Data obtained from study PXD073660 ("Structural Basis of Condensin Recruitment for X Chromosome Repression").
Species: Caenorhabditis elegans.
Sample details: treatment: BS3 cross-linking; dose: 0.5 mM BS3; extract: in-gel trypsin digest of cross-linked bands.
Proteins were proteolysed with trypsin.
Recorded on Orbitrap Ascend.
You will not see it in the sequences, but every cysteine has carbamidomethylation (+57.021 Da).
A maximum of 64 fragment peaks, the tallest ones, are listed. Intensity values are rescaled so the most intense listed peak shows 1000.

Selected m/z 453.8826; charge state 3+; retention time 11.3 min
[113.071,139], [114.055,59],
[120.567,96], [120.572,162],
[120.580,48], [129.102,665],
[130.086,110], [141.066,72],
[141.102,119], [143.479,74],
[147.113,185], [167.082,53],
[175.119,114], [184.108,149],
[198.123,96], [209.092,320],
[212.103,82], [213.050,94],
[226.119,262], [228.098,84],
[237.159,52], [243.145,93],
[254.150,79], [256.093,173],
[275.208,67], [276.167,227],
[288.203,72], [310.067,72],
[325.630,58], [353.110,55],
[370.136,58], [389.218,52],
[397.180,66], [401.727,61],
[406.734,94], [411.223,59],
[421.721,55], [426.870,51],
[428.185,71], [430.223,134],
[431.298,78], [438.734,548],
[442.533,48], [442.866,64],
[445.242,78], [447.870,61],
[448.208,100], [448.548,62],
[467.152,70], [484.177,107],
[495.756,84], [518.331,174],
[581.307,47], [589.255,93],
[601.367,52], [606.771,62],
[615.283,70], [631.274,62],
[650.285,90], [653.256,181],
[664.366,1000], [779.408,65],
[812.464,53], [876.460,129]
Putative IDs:
  (+26)-NDNNPNM(ox)SGVKK, probability 0.75
Identified fragments:
129.10,y1-H2O
438.73,y8²⁺
147.11,y1
518.33,y5
256.09,b2
113.07,a1
430.22,y8-NH3²⁺
876.46,y8
130.09,y1-NH3
484.18,b4
448.21,precursor-NH3³⁺
406.73,y8-CH4SO²⁺
495.76,y9²⁺
228.10,a2
431.30,y4
141.07,b1
467.15,b4-NH3
275.21,y2
779.41,y7
370.14,b3
353.11,b3-NH3
812.46,y8-CH4SO
601.37,y6-CH4SO